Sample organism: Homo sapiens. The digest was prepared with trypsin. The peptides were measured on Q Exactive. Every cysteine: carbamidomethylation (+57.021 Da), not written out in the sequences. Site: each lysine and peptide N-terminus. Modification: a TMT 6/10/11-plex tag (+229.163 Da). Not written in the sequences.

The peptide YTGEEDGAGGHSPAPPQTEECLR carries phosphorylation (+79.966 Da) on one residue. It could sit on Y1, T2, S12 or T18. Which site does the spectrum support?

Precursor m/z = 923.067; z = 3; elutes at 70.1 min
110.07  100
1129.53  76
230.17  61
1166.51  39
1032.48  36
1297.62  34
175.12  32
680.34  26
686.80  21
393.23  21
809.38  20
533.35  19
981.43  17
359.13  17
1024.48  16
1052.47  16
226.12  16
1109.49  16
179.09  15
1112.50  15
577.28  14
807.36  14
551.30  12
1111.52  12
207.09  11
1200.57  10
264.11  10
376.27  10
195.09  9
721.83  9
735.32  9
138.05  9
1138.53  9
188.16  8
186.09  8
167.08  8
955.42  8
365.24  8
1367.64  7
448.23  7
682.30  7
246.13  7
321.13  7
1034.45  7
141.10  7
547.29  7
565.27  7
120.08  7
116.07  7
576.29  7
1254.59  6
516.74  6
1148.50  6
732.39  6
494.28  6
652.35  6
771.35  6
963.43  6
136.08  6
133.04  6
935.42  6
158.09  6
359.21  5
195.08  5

S12 is the modified position, so the peptide reads YTGEEDGAGGHS[+79.9663]PAPPQTEECLR. The signal assigned to y(8)+ at 1032.48, y(9)+ at 1129.53 and y(11)+ at 1297.62 is compatible with S12 and not with T18. Checked against b(4)+ at 680.34, b(7)+ at 981.43 and b(10)+ at 1166.51: S12 fits, no fit for T2. Ion evidence (b(1)+ at 393.23, b(4)+ at 680.34 and b(10)+ at 1166.51) fits S12, not Y1.

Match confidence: 99%
Annotated peaks:
y(1)+	175.12
y(3)+	448.23
y(4)+	577.28
y(6)+	807.36
y(7)+	935.42
y(8)+	1032.48
y(8)++	516.74
y(9)+	1129.53
y(9)++	565.27
y(10)+	1200.57
y(11)+	1297.62
b(1)+	393.23
b(2)+	494.28
b(3)+	551.30
b(4)+	680.34
b(5)+	809.38
b(7)+	981.43
b(8)+	1052.47
b(9)+	1109.49
b(10)+	1166.51
y(1)-NH3+	158.09
y(9)-H2O+	1111.52
y(9)-NH3+	1112.50
b(7)-H2O+	963.43
b(8)-H2O+	1034.45
b(10)-H2O+	1148.50
b(12)-H3PO4++	686.80
b(13)-H3PO4++	735.32
a(1)+	365.24
a(4)+	652.35
a(8)+	1024.48
internal-GAG	186.09
internal-GH	195.09
internal-PQ	226.12
internal-PPQTEE	682.30
imm. H	110.07
imm. C(cam)	133.04
imm. Y	136.08
tag ion	230.17